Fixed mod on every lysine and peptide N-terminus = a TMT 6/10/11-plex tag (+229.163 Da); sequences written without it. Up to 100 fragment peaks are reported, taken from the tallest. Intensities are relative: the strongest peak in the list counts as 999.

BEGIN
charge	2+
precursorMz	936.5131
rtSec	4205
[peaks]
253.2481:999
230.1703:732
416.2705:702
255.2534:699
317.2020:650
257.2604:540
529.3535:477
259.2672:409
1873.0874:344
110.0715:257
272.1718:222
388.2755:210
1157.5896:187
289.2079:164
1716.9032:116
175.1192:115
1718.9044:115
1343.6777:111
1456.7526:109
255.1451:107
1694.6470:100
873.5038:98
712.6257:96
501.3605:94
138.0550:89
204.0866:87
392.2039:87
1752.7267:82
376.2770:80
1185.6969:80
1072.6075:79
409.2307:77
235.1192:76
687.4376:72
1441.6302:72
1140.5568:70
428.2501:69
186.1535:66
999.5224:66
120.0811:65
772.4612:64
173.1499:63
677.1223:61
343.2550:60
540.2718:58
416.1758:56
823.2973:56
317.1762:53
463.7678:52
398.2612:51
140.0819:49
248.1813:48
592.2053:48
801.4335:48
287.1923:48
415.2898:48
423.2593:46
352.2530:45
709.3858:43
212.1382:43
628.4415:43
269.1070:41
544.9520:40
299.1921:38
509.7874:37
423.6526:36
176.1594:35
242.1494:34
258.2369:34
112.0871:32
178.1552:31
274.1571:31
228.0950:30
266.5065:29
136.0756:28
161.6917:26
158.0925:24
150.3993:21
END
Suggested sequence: SVLWGTAQLFMHPR 0.99
Mods: only the fixed ones | Molecular formula: C84[13C]4H135N22[15N]O20S | Calculated mass: 1871.0079 Da | Protein match: Xylose isomerase (KIW84_040385, A0A9D4XA28) | Position in protein: 179-192 | Neutral mass: 1871.012 Da | Order not fixed by the main ion series: A7-Q8, L9-F10
Assignments: y1+ at 175.12; y2+ at 272.17; y3+ at 409.23; y4+ at 540.27; y8+ at 999.52; y10+ at 1157.59; y11+ at 1343.68; y12+ at 1456.75; b1+ at 317.20; b2+ at 416.27; b3+ at 529.35; b5+ at 772.46; b6+ at 873.50; b8+ at 1072.61; y1-NH3+ at 158.09; y2-NH3+ at 255.15; y3-NH3+ at 392.20; y10-NH3+ at 1140.56; b2-H2O+ at 398.26; a1+ at 289.21; a2+ at 388.28; a3+ at 501.36; internal-HP at 235.12; internal-QL at 242.15; internal-MH at 269.11; internal-FMH at 416.18; imm(H) at 110.07; imm(R-NH3) at 112.09; imm(F) at 120.08; cleaved tag at 230.17

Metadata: Derived from Lathyrus oleraceus subsp. oleraceus. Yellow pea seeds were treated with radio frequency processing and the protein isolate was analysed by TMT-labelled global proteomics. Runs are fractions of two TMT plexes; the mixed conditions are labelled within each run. Experimental condition: material: seed protein isolate. Digestion of the proteins employed trypsin. The mass spectrometer used for acquisition was Q Exactive.